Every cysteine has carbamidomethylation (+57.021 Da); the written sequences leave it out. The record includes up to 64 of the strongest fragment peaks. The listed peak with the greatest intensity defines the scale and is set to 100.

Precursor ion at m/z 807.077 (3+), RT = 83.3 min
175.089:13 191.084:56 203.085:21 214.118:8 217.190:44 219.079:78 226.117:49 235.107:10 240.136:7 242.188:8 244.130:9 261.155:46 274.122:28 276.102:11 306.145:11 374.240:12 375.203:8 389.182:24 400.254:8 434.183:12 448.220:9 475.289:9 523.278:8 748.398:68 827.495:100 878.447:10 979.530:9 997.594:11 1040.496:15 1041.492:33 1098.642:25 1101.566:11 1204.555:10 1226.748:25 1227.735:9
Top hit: M(ox)AGWGEDTSEIKTGIPAALTLNK
Estimated confidence: probable, 90%
PTMs: oxidation on M1
Theoretical neutral mass: 2418.2101 Da
Bond coverage: 10 of 22
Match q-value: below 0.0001
Neutral mass: 2418.209 Da
Fragment ions:
ion	m/z
y(2) +NK	261.155
y(3) +L	374.240
y(4) +T	475.289
y(8)	827.495
y(10) +GI	997.594
y(11) +T	1098.642
y(12) +K	1226.748
y(19)++	979.530
b(2) +M(ox)A	219.079
b(3) +G	276.102
y(2)-NH3	244.130
a(2)	191.084
PAA internal	240.136
IK internal	242.188
IKTG internal	400.254

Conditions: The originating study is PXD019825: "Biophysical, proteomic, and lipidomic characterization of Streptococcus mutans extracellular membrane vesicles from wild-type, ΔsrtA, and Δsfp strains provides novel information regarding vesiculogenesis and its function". This sample is of Streptococcus mutans serotype C origin. Streptococcus mutans wild type and deletion mutants of sortase A and the 4'-phosphopantetheinyl transferase Sfp were compared. These runs are the proteomes of cytoplasmic membrane preparations from each strain. The design tests how the gene deletions change the membrane proteome. Sample conditions: material: cytoplasmic membrane; medium: Terleckyj defined medium; genotype: sfp deletion. Proteins were digested with trypsin. Instrument | Q Exactive HF.